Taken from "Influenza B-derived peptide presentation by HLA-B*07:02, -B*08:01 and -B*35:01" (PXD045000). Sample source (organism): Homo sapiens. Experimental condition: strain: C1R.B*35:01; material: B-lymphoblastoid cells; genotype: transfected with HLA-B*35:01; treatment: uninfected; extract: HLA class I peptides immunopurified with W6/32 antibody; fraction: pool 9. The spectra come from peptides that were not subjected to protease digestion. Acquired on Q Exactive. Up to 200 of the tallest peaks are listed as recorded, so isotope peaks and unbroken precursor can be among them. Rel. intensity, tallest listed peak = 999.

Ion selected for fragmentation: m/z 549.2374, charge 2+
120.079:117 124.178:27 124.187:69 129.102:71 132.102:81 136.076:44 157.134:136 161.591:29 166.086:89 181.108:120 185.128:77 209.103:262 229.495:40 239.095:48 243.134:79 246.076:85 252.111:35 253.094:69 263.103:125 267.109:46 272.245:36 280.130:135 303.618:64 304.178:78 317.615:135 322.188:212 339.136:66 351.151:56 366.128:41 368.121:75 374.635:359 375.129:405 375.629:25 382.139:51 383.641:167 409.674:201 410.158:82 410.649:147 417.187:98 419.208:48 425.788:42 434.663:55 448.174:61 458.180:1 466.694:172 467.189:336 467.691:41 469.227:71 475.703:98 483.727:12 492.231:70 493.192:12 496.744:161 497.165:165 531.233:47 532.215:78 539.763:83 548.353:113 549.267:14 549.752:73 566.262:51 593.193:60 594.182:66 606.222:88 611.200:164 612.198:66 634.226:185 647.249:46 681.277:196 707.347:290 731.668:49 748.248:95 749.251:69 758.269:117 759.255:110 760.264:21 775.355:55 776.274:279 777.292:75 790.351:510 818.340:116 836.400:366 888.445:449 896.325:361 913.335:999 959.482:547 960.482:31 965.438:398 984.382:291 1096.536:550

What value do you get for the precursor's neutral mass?
1096.460 Da = 2 × (m/z − 1.00728).

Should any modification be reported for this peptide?
No, none.

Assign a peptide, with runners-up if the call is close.
#1 LAHEDDHNF [very high]

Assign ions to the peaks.
120.08 Imm-F, 157.13 a2, 166.09 y1, 185.13 b2, 263.10 y2-NH3, 280.13 y2, 304.18 b3-H2O, 322.19 b3, 368.12 internal DDH, 409.67 b7^2, 417.19 y3, 448.17 y7-H2O^2, 458.18 b8-NH3^2, 466.69 b8^2, 497.17 internal HEDD, 532.22 y4, 566.26 b5, 647.25 y5, 681.28 b6, 758.27 y6-H2O, 759.26 y6-NH3, 760.26 y6-NH3 M+1, 776.27 y6, 790.35 a7, 818.34 b7, 896.33 y7-NH3, 913.34 y7, 984.38 y8

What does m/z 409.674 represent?
m/z 409.674: b7^2, the first 7 residues (LAHEDDH), charge 2+.

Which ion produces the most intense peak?
Peak at m/z 913.335, assigned y7: the last 7 residues (HEDDHNF), charge 1+.

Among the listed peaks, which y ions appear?
y1, y2, y3, y4, y5, y6, y7 and y8.